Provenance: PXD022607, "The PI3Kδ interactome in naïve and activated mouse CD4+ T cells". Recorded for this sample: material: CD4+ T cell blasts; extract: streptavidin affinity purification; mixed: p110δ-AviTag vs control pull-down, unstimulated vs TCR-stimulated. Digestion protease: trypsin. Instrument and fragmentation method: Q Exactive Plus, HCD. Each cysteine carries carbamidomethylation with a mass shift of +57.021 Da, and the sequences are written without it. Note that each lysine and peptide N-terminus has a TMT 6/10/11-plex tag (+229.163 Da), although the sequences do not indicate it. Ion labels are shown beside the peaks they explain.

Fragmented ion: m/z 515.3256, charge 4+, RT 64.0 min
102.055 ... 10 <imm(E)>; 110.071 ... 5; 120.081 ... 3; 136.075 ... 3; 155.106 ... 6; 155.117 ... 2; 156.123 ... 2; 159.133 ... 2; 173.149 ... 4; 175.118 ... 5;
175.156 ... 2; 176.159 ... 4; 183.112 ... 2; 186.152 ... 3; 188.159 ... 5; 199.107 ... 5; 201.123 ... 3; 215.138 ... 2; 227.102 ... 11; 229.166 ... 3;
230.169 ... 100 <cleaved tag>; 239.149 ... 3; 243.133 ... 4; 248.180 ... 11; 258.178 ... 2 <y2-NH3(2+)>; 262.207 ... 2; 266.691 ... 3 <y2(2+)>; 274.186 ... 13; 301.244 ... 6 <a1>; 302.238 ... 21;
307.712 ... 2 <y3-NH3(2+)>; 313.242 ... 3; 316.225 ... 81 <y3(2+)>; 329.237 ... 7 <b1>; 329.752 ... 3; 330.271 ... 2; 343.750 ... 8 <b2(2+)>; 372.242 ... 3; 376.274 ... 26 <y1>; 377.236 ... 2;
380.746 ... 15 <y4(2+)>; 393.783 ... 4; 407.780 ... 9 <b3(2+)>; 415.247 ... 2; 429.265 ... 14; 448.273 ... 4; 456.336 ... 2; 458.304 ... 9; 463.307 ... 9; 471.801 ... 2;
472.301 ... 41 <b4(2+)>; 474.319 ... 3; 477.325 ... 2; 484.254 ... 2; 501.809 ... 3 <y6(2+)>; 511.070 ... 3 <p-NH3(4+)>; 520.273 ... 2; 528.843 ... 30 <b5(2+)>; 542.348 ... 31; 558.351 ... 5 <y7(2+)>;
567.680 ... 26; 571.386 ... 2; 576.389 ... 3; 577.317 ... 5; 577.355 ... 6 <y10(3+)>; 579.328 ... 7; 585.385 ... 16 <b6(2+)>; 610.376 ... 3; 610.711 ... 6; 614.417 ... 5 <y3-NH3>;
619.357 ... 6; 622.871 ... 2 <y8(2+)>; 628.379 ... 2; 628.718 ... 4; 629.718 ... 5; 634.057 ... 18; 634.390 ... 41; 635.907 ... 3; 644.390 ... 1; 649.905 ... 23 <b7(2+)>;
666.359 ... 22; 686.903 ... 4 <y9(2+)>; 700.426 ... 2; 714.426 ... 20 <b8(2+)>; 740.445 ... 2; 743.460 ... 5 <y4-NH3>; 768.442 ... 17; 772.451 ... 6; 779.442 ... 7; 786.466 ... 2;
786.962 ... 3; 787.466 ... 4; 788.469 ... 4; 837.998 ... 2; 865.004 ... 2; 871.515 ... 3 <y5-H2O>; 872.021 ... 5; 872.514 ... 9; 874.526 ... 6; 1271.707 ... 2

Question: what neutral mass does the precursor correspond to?
2057.273 Da, from (m/z − 1.00728) × 4.

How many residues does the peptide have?
Length: 11 residues.

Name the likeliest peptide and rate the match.
1) VKQELLEEVRK - 99%

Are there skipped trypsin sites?
The missed-cleavage count is 2, with no cut after K2 and R10.

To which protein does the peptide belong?
Vasodilator-stimulated phosphoprotein (Vasp, P70460), residues 342 to 352.

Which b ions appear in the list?
b1, b2, b3, b4, b5, b6, b7 and b8.

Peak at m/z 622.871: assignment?
Ion: y8(2+). m/z: 622.871. Corresponds to the last 8 residues (ELLEEVRK), charge 2+.